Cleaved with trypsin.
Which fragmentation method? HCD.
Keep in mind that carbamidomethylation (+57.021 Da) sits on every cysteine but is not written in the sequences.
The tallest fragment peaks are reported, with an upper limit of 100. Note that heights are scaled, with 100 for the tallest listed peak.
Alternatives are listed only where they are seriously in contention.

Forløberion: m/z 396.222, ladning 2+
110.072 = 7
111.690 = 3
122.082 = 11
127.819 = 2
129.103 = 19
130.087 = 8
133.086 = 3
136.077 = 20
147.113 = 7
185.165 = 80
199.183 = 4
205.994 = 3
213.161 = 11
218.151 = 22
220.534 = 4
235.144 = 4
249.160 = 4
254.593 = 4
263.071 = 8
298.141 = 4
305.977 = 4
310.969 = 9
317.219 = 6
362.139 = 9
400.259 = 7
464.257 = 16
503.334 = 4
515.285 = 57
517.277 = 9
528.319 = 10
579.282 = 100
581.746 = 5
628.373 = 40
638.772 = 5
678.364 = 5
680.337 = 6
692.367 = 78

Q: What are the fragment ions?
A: 129.103: y1-H2O | 130.087: y1-NH3 | 147.113: y1 | 185.165: a2 | 213.161: b2 | 218.151: y2 | 263.071: internal-DM[Oxidation] | 317.219: y3 | 362.139: internal-DM[Oxidation]V | 400.259: y4-CH4SO | 464.257: y4 | 515.285: y5-CH4SO | 579.282: y5 | 628.373: y6-CH4SO | 692.367: y6

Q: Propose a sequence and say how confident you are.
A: {"VLDM[Oxidation]VAK": "99%"}

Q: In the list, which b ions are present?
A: b2.

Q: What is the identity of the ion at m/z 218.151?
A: The m/z 218.151 peak is y2, meaning the last 2 residues (AK), charge 1+.

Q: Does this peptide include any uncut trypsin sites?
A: No missed sites.